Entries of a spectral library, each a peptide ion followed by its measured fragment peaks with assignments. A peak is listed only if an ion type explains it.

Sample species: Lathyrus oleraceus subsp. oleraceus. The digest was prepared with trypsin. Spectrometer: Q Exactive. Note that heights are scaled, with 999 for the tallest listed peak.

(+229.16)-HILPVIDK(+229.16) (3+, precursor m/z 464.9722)
110.072 69 imm. H
169.133 338 int. PV-CO
184.118 24 b1^2+
197.129 139 int. PV
230.170 551 cleaved tag
240.660 33 b2^2+
297.202 38 b3^2+
339.234 140 a1
367.229 999 b1
376.275 498 y1
452.317 81 a2
473.295 15 y2-H2O
480.313 603 b2
491.303 369 y2
565.401 95 a3
593.397 325 b3
604.386 391 y3
703.454 116 y4
800.509 43 y5
Match confidence: high

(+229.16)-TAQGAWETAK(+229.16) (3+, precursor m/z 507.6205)
159.092 999 imm. W
230.170 393 cleaved tag
303.223 51 a1
331.218 176 b1
374.260 64 a2
376.275 561 y1
402.255 276 b2
447.313 503 y2
502.319 134 a3
530.313 466 b3
530.349 33 y3-H2O
548.360 452 y3
559.340 96 a4
587.335 987 b4
630.377 521 a5
658.372 725 b5
677.403 169 y4
863.479 29 y5
Match confidence: high